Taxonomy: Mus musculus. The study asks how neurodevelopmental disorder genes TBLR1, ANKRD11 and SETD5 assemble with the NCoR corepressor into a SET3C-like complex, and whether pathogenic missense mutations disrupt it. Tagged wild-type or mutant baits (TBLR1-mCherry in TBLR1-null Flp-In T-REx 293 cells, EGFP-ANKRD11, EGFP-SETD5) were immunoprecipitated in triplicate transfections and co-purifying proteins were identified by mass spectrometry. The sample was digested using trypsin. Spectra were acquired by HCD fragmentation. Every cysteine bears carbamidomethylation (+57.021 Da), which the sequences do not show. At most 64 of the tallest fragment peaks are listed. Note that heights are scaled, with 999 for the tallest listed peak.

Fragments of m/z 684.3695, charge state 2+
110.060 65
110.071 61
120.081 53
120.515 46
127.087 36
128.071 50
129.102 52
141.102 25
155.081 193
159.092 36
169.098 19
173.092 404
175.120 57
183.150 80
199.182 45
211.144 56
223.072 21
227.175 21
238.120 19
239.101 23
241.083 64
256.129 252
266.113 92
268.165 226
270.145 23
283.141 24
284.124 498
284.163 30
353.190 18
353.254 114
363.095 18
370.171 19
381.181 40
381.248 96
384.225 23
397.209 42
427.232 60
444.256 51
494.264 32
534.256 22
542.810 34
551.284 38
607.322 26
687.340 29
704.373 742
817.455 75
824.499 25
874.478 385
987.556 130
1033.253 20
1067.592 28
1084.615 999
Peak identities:
ion	m/z
y1 +R	175.12
y4 +PAT	444.26
y5 +Y	607.32
y6 +P	704.37
y7 +L	817.46
y8 +G	874.48
y9 +L	987.56
y10 +P	1084.62
y10²⁺	542.81
b2 +[Delta:H(2)C(2)]-EQ	284.12
b3 +P	381.18
b4 +L	494.26
b5 +G	551.28
y4-NH3	427.23
y6-NH3	687.34
y10-NH3	1067.59
b2-H2O	266.11
b5-NH3	534.26
a1	128.07
a2	256.13
internal PA-CO	141.10
internal AT-H2O	155.08
internal PA	169.10
internal AT	173.09
internal PL-CO	183.15
internal PL	211.14
internal PLG	268.17
internal PAT	270.15
internal PLGL	381.25
Best match: [Delta:H(2)C(2)]-EQPLGLPYPATR
Certainty: 0.85
Alternative assignments: something unlisted (confidence 0.15)
Modified residues: an acetaldehyde adduct on the N-terminus | Monoisotopic mass: 1366.7245 Da | Error: -0.0 ppm | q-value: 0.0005 | Residues the ladder does not order: E1-Q2, P9-T11